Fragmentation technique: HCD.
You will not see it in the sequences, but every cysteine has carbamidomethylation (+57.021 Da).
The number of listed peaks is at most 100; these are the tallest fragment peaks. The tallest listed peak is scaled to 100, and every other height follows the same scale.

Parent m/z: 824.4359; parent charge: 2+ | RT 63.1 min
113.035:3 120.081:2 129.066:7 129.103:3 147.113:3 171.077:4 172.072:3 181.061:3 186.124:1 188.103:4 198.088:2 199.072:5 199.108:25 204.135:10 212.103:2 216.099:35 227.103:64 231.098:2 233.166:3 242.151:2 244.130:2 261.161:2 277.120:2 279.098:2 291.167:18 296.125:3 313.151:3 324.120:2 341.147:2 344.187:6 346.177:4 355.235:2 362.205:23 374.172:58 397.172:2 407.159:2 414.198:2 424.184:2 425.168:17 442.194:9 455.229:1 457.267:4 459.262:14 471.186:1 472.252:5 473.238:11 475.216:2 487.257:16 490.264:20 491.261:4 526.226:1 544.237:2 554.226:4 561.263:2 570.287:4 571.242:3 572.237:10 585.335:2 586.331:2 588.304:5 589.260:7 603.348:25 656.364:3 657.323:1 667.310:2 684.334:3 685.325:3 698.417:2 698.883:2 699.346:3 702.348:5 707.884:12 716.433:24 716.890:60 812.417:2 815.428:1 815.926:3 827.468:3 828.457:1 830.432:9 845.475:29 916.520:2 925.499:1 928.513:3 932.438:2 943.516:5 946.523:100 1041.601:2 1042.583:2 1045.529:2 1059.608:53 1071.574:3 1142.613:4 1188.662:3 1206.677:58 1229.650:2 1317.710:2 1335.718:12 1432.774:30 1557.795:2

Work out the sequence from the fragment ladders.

The precursor sits at m/z 824.4359 with charge 2+, so the neutral mass is 1646.857 Da.

y series, reading in from the C-terminus, initial value water plus a proton (19.018):
y1 147.113: +128.095 = K
y2 204.135: +57.022 = G
y3 291.167: +87.032 = S
y4 362.205: +71.038 = A
y5 490.264: +128.059 = Q
y6 603.348: +113.084 = L/I
y7 716.433: +113.085 = L/I
y8 845.475: +129.042 = E
y9 946.523: +101.048 = T
y10 1059.608: +113.085 = L/I
y11 1206.677: +147.069 = F
y12 1335.718: +129.041 = E
y13 1432.774: +97.056 = P
The last y ion falls 215.09 short of MH+, which corresponds to a gap that could be N + T, or Q + S

From the N-terminus, the b series, with one proton (1.007) as its origin:
b2 216.099: +215.092 = a gap that could be N + T, or Q + S
b3 313.151: +97.052 = P
b4 442.194: +129.043 = E
b5 589.260: +147.066 = F
b6 702.348: +113.088 = L/I
b8 932.438: +230.090 = a gap that could be E + T, or M + V
b9 1045.529: +113.091 = L/I

Reading, N- to C-terminus: (215.092 Da)PEFLTELLQASGK (unresolved stretches are given as masses). L = Leu or Ile.

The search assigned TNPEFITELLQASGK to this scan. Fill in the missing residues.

The gap of 215.092 is TN, calculated 215.091.
Peptide mass: 1646.852 Da (calculated).

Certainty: almost certain, 99%
Peak assignments:
imm F 120.081
y1-H2O 129.103
y1 147.113
y2-H2O 186.124
a2 188.103
b2-H2O 198.088
b2-NH3 199.072
int PE-CO 199.108
y2 204.135
int NP 212.103
b2 216.099
int PE 227.103
int TE 231.098
int FI-CO 233.166
int LQ 242.151
int FI 261.161
int EF 277.120
y3 291.167
b3-NH3 296.125
b3 313.151
int NPE 341.147
int LLQ 355.235
y4 362.205
int PEF 374.172
a4 414.198
b4-H2O 424.184
b4-NH3 425.168
b4 442.194
int ITEL 457.267
y5-H2O 472.252
y5-NH3 473.238
int PEFI 487.257
y5 490.264
b5-NH3 572.237
y6-H2O 585.335
int PEFIT 588.304
b5 589.260
y6 603.348
b6-H2O 684.334
b6-NH3 685.325
y7-H2O 698.417
b6 702.348
y13-H2O++ 707.884
y7 716.433
y13++ 716.890
precursor-H2O++ 815.428
precursor-NH3++ 815.926
y8-H2O 827.468
y8-NH3 828.457
y8 845.475
y9-H2O 928.513
b8 932.438
y9 946.523
y10-H2O 1041.601
y10-NH3 1042.583
b9 1045.529
y10 1059.608
y11-H2O 1188.662
y11 1206.677
y12-H2O 1317.710
y12 1335.718
y13 1432.774